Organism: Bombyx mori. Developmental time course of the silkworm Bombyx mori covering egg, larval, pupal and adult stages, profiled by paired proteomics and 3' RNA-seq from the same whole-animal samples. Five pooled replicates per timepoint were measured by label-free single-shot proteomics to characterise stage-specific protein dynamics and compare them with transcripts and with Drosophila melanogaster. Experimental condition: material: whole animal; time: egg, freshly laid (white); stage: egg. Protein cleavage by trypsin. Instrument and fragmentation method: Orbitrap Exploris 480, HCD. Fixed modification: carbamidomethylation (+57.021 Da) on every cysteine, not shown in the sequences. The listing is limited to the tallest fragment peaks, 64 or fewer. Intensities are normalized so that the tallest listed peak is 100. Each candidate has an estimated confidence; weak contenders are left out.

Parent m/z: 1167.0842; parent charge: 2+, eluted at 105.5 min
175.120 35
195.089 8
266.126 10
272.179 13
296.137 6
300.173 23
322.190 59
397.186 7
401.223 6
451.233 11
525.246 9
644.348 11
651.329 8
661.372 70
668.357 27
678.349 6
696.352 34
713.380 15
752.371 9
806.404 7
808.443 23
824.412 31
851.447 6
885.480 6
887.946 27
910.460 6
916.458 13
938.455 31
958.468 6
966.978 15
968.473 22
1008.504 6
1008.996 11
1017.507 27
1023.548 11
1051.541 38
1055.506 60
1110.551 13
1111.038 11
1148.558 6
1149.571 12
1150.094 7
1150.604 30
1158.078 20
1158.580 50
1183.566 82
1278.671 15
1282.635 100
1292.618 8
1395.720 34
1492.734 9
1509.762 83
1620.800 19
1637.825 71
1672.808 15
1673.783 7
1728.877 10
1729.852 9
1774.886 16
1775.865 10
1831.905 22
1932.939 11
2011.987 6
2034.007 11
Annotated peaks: 175.120 [y1 +R] | 322.190 [y2 +F] | 451.233 [y3 +E] | 661.372 [y5 +PL] | 808.443 [y6 +F] | 968.473 [y7 +C] | 1055.506 [y8 +S] | 1183.566 [y9 +Q] | 1282.635 [y10 +V] | 1395.720 [y11 +I] | 1509.762 [y12 +N] | 1637.825 [y13 +Q] | 1774.886 [y14 +H] | 887.946 [y14^2] | 1831.905 [y15 +G] | 916.458 [y15^2] | 1932.939 [y16 +T] | 966.978 [y16^2] | 2034.007 [y17 +T] | 1017.507 [y17^2] | 1110.551 [y18^2 +W] | 300.173 [b2 +LW] | 401.223 [b3 +T] | 696.352 [b6 +TGH] | 824.412 [b7 +Q] | 938.455 [b8 +N] | 1051.541 [b9 +I] | 1150.604 [b10 +V] | 1278.671 [b11 +Q] | 1672.808 [b14 +SCF] | 2011.987 [b17 +PLE] | 644.348 [y5-NH3] | 1492.734 [y12-NH3] | 1620.800 [y13-NH3] | 958.468 [y16-NH3^2] | 1008.504 [y17-H2O^2] | 1008.996 [y17-NH3^2] | 806.404 [b7-H2O] | 272.179 [a2] | 668.357 [a6] | 910.460 [a8] | 1023.548 [a9] | 1158.078 [precursor-H2O^2] | 1158.580 [precursor-NH3^2] | 195.089 [internal GH] | 266.126 [internal HQ] | 296.137 [internal TGH] | 397.186 [internal TTGH]
Best hit: LWTTGHQNIVQSCFPLEFR
How sure: 99%
Modifications: only the fixed ones; Molecular formula: C106H157N29O29S; Calculated monoisotopic mass: 2332.1423 Da; Precursor mass error: +5.0 ppm; Intensity explained: 90%; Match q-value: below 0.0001; Neutral mass: 2332.154 Da; Residues the ladder does not order: P15-L16